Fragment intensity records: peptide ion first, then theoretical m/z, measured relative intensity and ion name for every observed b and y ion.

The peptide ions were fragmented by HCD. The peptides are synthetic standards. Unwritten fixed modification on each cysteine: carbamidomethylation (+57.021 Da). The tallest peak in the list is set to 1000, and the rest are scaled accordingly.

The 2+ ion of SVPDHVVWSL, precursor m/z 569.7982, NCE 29
#1 110.071 (40) [imm. H]
#2 132.102 (570) [y(1)]
#3 187.108 (640) [b(2)]
#4 219.134 (1000) [y(2)]
#5 405.213 (270) [y(3)]
#6 476.748 (540) [y(8)^2]
#7 536.246 (60) [b(5)]
#8 603.350 (20) [y(5)]
#9 635.315 (240) [b(6)]
#10 734.383 (930) [b(7)]
#11 740.409 (50) [y(6)]
#12 855.436 (30) [y(7)]
#13 920.462 (210) [b(8)]
#14 952.489 (940) [y(8)]
#15 1007.495 (130) [b(9)]

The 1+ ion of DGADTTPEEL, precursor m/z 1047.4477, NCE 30
#1 132.102 (40) [y(1)]
#2 244.093 (50) [b(3)]
#3 261.145 (90) [y(2)]
#4 359.120 (130) [b(4)]
#5 460.167 (60) [b(5)]
#6 487.240 (1000) [y(4)]
#7 561.215 (80) [b(6)]
#8 588.288 (130) [y(5)]

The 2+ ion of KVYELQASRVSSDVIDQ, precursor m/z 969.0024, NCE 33
#1 147.076 (380) [y(1)]
#2 228.171 (150) [b(2)]
#3 262.103 (630) [y(2)]
#4 375.187 (100) [y(3)]
#5 391.234 (110) [b(3)]
#6 460.248 (20) [b(8)^2]
#7 474.256 (50) [y(4)]
#8 520.277 (100) [b(4)]
#9 538.298 (40) [b(9)^2]
#10 587.833 (40) [b(10)^2]
#11 631.349 (50) [b(11)^2]
#12 633.361 (110) [b(5)]
#13 674.865 (10) [b(12)^2]
#14 732.378 (1000) [b(13)^2]
#15 761.419 (60) [b(6)]
#16 781.912 (430) [b(14)^2]
#17 832.456 (60) [b(7)]
#18 838.454 (130) [b(15)^2]
#19 895.968 (250) [b(16)^2]
#20 919.488 (20) [b(8)]
#21 1018.516 (40) [y(9)]
#22 1075.589 (90) [b(9)]
#23 1105.548 (100) [y(10)]
#24 1174.658 (40) [b(10)]
#25 1176.585 (150) [y(11)]
#26 1261.690 (30) [b(11)]
#27 1304.644 (120) [y(12)]
#28 1417.728 (90) [y(13)]
#29 1463.749 (120) [b(13)]
#30 1546.771 (30) [y(14)]
#31 1562.817 (30) [b(14)]
#32 1709.834 (20) [y(15)]

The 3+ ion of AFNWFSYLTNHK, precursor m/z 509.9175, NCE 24
#1 147.113 (10) [y(1)]
#2 219.113 (220) [b(2)]
#3 284.172 (20) [y(2)]
#4 306.677 (10) [y(5)^2]
#5 333.156 (60) [b(3)]
#6 388.208 (30) [y(6)^2]
#7 398.215 (20) [y(3)]
#8 431.725 (40) [y(7)^2]
#9 499.262 (140) [y(4)]
#10 505.259 (150) [y(8)^2]
#11 519.235 (10) [b(4)]
#12 598.298 (250) [y(9)^2]
#13 612.346 (100) [y(5)]
#14 655.320 (1000) [y(10)^2]
#15 666.303 (10) [b(5)]
#16 728.854 (180) [y(11)^2]
#17 775.410 (80) [y(6)]
#18 862.442 (190) [y(7)]
#19 1009.510 (220) [y(8)]

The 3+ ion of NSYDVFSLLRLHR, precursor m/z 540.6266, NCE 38
#1 175.119 (530) [y(1)]
#2 202.082 (150) [b(2)]
#3 312.178 (60) [y(2)]
#4 347.727 (20) [y(5)^2]
#5 365.146 (40) [b(3)]
#6 404.269 (40) [y(6)^2]
#7 425.262 (70) [y(3)]
#8 447.785 (170) [y(7)^2]
#9 521.319 (540) [y(8)^2]
#10 570.854 (830) [y(9)^2]
#11 628.367 (1000) [y(10)^2]
#12 694.447 (20) [y(5)]
#13 709.899 (560) [y(11)^2]
#14 753.415 (230) [y(12)^2]
#15 894.563 (30) [y(7)]
#16 1041.632 (10) [y(8)]

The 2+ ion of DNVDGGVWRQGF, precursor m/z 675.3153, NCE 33
#1 166.086 (110) [y(1)]
#2 223.108 (40) [y(2)]
#3 230.077 (1000) [b(2)]
#4 329.146 (120) [b(3)]
#5 351.166 (20) [y(3)]
#6 444.173 (20) [b(4)]
#7 507.267 (160) [y(4)]
#8 558.215 (30) [b(6)]
#9 657.284 (10) [b(7)]
#10 693.347 (290) [y(5)]
#11 792.415 (60) [y(6)]
#12 849.437 (80) [y(7)]
#13 906.458 (330) [y(8)]
#14 999.464 (20) [b(9)]
#15 1021.485 (330) [y(9)]
#16 1120.553 (50) [y(10)]

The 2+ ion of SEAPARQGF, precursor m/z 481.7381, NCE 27
#1 166.086 (40) [y(1)]
#2 217.082 (700) [b(2)]
#3 223.108 (20) [y(2)]
#4 288.119 (200) [b(3)]
#5 338.182 (610) [y(6)^2]
#6 373.701 (280) [y(7)^2]
#7 507.267 (30) [y(4)]
#8 578.305 (90) [y(5)]
#9 612.310 (20) [b(6)]
#10 675.357 (1000) [y(6)]
#11 740.369 (20) [b(7)]
#12 746.394 (490) [y(7)]
#13 797.390 (20) [b(8)]

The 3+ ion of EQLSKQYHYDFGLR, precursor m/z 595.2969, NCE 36
#1 175.119 (260) [y(1)]
#2 258.108 (240) [b(2)]
#3 345.224 (120) [y(3)]
#4 371.193 (20) [b(3)]
#5 454.225 (240) [y(7)^2]
#6 492.293 (1000) [y(4)]
#7 535.756 (80) [y(8)^2]
#8 586.320 (10) [b(5)]
#9 589.285 (80) [b(9)^2]
#10 599.786 (70) [y(9)^2]
#11 607.320 (440) [y(5)]
#12 663.833 (150) [y(10)^2]
#13 707.349 (320) [y(11)^2]
#14 763.891 (120) [y(12)^2]
#15 770.383 (910) [y(6)]
#16 907.442 (570) [y(7)]
#17 1070.505 (410) [y(8)]
#18 1198.564 (150) [y(9)]
#19 1326.659 (20) [y(10)]

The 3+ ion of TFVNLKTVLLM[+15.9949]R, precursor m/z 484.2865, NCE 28
#1 175.119 (30) [y(1)]
#2 249.123 (240) [b(2)]
#3 274.665 (20) [y(4)^2]
#4 322.154 (30) [y(2)]
#5 348.192 (20) [b(3)]
#6 435.238 (110) [y(3)]
#7 438.770 (60) [y(7)^2]
#8 462.235 (20) [b(4)]
#9 495.312 (50) [y(8)^2]
#10 548.323 (160) [y(4)]
#11 552.334 (240) [y(9)^2]
#12 575.319 (20) [b(5)]
#13 601.868 (1000) [y(10)^2]
#14 647.391 (80) [y(5)]
#15 675.402 (220) [y(11)^2]
#16 703.414 (10) [b(6)]
#17 748.439 (180) [y(6)]
#18 804.461 (30) [b(7)]
#19 876.534 (60) [y(7)]